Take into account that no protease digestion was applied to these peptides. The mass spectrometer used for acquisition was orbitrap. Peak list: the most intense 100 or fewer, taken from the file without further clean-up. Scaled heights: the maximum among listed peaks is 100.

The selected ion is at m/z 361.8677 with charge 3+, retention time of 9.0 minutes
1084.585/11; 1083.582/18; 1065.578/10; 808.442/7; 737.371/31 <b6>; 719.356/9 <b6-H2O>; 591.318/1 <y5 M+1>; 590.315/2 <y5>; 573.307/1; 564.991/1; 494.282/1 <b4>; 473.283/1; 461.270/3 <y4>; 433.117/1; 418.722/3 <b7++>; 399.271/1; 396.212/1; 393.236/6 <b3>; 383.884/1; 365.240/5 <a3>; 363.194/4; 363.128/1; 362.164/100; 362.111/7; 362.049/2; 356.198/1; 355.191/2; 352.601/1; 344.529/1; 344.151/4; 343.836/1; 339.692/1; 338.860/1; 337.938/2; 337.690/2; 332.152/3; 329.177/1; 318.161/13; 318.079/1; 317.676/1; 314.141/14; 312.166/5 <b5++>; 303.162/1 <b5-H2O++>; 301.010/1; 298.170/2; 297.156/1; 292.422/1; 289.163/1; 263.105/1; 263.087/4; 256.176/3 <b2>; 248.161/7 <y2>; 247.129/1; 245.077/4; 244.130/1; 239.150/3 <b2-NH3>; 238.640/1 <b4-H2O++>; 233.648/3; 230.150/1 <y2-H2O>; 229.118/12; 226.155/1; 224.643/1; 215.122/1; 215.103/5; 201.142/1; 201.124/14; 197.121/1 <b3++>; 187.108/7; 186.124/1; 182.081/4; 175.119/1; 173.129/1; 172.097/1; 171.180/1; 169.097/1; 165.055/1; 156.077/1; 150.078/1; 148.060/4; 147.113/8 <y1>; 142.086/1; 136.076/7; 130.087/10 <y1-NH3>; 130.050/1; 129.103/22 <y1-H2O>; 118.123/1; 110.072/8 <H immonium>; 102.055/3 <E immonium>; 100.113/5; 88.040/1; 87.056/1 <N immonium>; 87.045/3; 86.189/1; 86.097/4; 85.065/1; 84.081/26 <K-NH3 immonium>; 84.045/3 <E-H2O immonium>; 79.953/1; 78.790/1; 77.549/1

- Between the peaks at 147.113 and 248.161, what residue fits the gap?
  Gap 101.048: threonine (T), residue mass 101.048.

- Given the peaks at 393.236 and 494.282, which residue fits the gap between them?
  With a residue mass of 101.048, threonine (T) matches the gap of 101.046.

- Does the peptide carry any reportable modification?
  No, none.

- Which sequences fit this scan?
  VRHTENVTK
Certainty: 99%

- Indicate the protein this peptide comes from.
  Nck-associated protein 1-like (NCKAP1L, P55160), residues 384 to 392.

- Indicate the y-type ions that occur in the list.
  y1, y2, y4 and y5.

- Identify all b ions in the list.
  b2, b3, b4, b5, b6 and b7.